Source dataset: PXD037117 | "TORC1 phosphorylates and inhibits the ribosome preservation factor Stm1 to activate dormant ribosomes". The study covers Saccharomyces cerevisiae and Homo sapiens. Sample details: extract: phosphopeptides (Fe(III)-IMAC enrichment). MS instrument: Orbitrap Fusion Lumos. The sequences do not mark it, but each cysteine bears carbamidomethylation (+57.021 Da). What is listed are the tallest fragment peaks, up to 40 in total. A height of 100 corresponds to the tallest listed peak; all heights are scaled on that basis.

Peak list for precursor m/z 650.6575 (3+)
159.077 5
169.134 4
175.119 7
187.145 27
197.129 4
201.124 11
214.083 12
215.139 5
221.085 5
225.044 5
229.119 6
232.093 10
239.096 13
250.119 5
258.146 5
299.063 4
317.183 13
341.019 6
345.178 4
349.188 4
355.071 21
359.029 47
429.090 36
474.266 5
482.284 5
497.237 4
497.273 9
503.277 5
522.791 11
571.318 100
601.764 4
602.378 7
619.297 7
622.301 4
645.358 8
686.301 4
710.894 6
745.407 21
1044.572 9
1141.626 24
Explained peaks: none made
Likeliest peptide: unidentified